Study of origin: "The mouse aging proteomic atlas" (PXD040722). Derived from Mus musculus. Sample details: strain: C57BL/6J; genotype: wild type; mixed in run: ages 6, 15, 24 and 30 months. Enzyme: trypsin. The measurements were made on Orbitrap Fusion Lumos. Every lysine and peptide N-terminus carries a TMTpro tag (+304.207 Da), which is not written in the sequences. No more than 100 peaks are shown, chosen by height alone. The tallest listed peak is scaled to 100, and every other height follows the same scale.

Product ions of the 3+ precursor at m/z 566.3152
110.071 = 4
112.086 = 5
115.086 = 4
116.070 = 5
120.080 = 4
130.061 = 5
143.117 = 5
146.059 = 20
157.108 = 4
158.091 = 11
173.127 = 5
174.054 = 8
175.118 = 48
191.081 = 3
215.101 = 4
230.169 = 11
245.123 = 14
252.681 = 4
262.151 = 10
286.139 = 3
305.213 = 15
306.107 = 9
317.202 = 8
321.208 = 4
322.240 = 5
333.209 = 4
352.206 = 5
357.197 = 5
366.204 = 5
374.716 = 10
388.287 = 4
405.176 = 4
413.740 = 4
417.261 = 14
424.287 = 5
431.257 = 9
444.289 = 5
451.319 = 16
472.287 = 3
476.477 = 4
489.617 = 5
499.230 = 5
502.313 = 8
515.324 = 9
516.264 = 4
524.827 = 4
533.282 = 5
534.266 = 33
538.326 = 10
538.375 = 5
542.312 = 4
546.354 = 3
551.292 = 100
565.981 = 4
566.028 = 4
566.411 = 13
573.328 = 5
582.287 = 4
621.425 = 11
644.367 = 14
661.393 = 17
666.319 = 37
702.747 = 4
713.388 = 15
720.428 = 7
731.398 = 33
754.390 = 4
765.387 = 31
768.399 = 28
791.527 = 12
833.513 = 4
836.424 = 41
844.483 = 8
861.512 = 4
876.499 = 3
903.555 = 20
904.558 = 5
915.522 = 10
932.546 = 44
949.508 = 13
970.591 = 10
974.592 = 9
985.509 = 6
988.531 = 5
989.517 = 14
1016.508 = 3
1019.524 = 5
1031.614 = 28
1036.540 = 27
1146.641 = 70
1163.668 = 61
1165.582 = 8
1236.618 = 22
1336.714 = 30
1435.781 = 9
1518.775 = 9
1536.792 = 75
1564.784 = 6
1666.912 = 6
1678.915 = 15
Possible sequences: {"RAESLAVDW(kyn)VSR": "90%"}
Modifications: oxidation to kynurenine on W9
Calculated mass: 1695.9229 Da
Intensity explained: 56%
Backbone bonds with an ion: 11 of 11
Protein: Low-density lipoprotein receptor-related protein 2 (Lrp2, A2ARV4)
Location: 3273-3284
Species: Mus musculus
Order not fixed by the main ion series: none
Fragment annotation: Imm-R-17 (112.09), y1-18 (157.11), y1-17 (158.09), y1 (175.12), int. VD (215.10), y2-17 (245.12), y2 (262.15), int. AVD (286.14), tag ion (305.21), int. DW(kyn) (306.11), b4-17^2+ (366.20), b4^2+ (374.72), int. VDW(kyn) (405.18), b5^2+ (431.26), b2-17 (515.32), y4-18 (533.28), y4-17 (534.27), y4 (551.29), b3-17 (644.37), b3 (661.39), y5 (666.32), b4-17 (731.40), y6 (765.39), a5 (833.51), y7 (836.42), b5-17 (844.48), b5 (861.51), b6-17 (915.52), b6 (932.55), y8 (949.51), b7 (1031.61), y9 (1036.54), b8 (1146.64), y10 (1165.58), y11 (1236.62), b9 (1336.71), b10 (1435.78)